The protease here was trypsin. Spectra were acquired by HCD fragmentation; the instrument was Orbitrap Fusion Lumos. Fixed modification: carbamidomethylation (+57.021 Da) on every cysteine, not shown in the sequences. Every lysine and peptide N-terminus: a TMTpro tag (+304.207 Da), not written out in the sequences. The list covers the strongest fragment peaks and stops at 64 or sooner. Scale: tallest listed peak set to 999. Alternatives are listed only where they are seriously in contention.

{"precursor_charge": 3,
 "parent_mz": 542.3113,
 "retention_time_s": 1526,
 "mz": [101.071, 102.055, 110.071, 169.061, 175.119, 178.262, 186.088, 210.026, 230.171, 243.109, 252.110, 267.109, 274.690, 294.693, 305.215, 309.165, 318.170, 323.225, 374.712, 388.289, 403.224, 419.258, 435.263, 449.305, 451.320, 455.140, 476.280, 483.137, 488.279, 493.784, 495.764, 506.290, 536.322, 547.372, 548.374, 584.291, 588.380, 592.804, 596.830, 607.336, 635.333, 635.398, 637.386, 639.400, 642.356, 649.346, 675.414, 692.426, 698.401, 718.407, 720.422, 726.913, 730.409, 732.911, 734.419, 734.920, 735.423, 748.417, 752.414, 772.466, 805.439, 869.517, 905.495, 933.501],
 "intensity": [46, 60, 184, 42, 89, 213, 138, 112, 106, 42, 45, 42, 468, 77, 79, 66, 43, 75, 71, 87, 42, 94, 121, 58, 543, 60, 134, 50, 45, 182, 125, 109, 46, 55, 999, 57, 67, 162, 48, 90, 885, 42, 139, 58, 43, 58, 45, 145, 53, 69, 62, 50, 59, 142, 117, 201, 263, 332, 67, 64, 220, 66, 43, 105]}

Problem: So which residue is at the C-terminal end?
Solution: It is lysine (K).

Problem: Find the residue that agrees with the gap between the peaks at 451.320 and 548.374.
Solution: The distance between the peaks is 97.054, which fits the residue mass of proline (P), 97.053.

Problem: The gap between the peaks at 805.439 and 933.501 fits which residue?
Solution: A residue mass of 128.059, that of glutamine (Q), matches the observed gap of 128.062.

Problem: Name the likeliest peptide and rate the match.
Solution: NSELGQGSPK 0.99

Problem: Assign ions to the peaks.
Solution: 451.32 y1 +K | 548.37 y2 +P | 274.69 y2++ | 692.43 y4 +GS | 419.26 b1 +N | 506.29 b2 +S | 635.33 b3 +E | 748.42 b4 +L | 805.44 b5 +G | 933.50 b6 +Q | 488.28 b2-H2O | 730.41 b4-H2O | 607.34 a3 | 720.42 a4 | 186.09 GQ internal | 243.11 GQG internal | 101.07 immonium Q | 102.06 immonium E | 305.22 cleaved tag

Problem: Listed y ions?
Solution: y1, y2 and y4.

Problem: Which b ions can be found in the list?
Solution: b1, b2, b3, b4, b5 and b6.